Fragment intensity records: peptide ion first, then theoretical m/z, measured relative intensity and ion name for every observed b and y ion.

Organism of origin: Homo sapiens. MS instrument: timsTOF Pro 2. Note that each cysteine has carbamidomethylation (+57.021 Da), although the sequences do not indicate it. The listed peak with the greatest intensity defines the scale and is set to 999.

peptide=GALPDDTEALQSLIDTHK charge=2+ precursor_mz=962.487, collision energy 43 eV
[284.172, 999] "y2"
[500.246, 468] "y4"
[569.257, 594] "b6"
[613.330, 405] "y5"
[670.304, 657] "b7"
[726.414, 378] "y6"
[799.347, 594] "b8"
[813.446, 324] "y7"
[870.384, 351] "b9"
[941.505, 711] "y8"
[983.468, 387] "b10"
[1054.589, 189] "y9"
[1111.527, 387] "b11"
[1125.626, 198] "y10"
[1198.559, 189] "b12"
[1254.669, 108] "y11"
[1424.727, 549] "b14"
[1682.823, 513] "y15"

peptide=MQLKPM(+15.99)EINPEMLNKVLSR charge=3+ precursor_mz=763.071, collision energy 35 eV
[260.106, 579] "b2"
[262.151, 876] "y2"
[373.190, 654] "b3"
[501.285, 592] "b4"
[593.834, 715] "y10++"
[602.398, 641] "y5"
[650.856, 974] "y11++"
[664.323, 530] "b11++"
[716.441, 629] "y6"
[729.843, 456] "b12++"
[829.525, 863] "y7"
[874.416, 296] "b7"
[893.963, 999] "y15++"
[958.011, 358] "y16++"
[960.566, 370] "y8"
[1101.543, 407] "b9"
[1198.596, 148] "b10"
[1300.704, 641] "y11"

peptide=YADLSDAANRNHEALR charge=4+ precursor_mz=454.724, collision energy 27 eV
[235.108, 197] "b2"
[288.203, 301] "y2"
[350.135, 301] "b3"
[359.240, 223] "y3"
[463.219, 286] "b4"
[488.283, 267] "y4"
[505.268, 394] "y8++"
[540.786, 252] "y9++"
[550.251, 171] "b5"
[576.305, 683] "y10++"
[625.342, 249] "y5"
[633.819, 999] "y11++"
[677.335, 906] "y12++"
[729.324, 175] "b13++"
[733.877, 490] "y13++"
[736.315, 330] "b7"
[739.385, 245] "y6"
[791.390, 345] "y14++"
[821.384, 104] "b15++"

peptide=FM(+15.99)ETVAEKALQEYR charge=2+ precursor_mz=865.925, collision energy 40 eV
[338.182, 721] "y2"
[525.201, 311] "b4"
[624.270, 611] "b5"
[695.307, 533] "b6"
[708.367, 544] "y5"
[779.405, 433] "y6"
[907.500, 999] "y7"
[1023.482, 244] "b9"
[1036.542, 255] "y8"
[1107.579, 122] "y9"
[1206.648, 566] "y10"
[1307.695, 544] "y11"
[1436.738, 422] "y12"

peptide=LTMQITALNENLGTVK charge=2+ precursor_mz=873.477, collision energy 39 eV
[346.180, 383] "b3"
[347.229, 517] "y3"
[404.250, 436] "y4"
[474.238, 715] "b4"
[517.334, 325] "y5"
[587.322, 999] "b5"
[631.377, 151] "y6"
[688.370, 436] "b6"
[759.407, 366] "b7"
[760.420, 279] "y7"
[872.491, 325] "b8"
[874.463, 616] "y8"
[987.547, 395] "y9"
[1058.584, 215] "y10"
[1159.632, 900] "y11"
[1229.620, 267] "b11"
[1272.716, 232] "y12"
[1342.703, 145] "b12"
[1399.725, 308] "b13"
[1400.774, 209] "y13"
[1531.815, 430] "y14"

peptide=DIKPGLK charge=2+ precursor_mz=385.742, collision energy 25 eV
[260.197, 392] "y2"
[317.218, 326] "y3"
[414.271, 586] "y4"
[454.266, 56] "b4"
[511.287, 352] "b5"
[542.366, 999] "y5"
[624.372, 168] "b6"
[655.450, 285] "y6"

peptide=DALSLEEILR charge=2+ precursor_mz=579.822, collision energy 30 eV
[288.203, 186] "y2"
[300.155, 281] "b3"
[387.187, 359] "b4"
[500.271, 123] "b5"
[530.330, 345] "y4"
[629.314, 218] "b6"
[659.372, 659] "y5"
[758.357, 395] "b7"
[772.456, 636] "y6"
[859.488, 999] "y7"
[871.441, 50] "b8"
[972.572, 259] "y8"
[984.525, 45] "b9"

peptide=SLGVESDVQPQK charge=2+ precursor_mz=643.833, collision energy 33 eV
[258.145, 161] "b3"
[357.213, 180] "b4"
[372.224, 406] "y3"
[486.256, 393] "b5"
[500.283, 554] "y4"
[599.351, 425] "y5"
[688.315, 187] "b7"
[714.378, 496] "y6"
[801.410, 554] "y7"
[915.442, 239] "b9"
[930.453, 999] "y8"
[1029.521, 367] "y9"
[1086.543, 612] "y10"

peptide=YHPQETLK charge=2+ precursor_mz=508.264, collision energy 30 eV
[260.197, 51] "y2"
[301.130, 246] "b2"
[361.245, 68] "y3"
[490.287, 124] "y4"
[526.241, 75] "b4"
[618.346, 106] "y5"
[655.283, 59] "b5"
[715.398, 999] "y6"
[756.331, 66] "b6"
[852.457, 64] "y7"
[869.415, 13] "b7"

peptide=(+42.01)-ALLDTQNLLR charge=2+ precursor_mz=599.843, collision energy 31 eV
[288.203, 272] "y2"
[401.287, 818] "y3"
[515.330, 726] "y4"
[684.356, 597] "b6"
[798.399, 623] "b7"
[859.463, 636] "y7"
[911.483, 467] "b8"
[972.547, 402] "y8"
[1024.567, 999] "b9"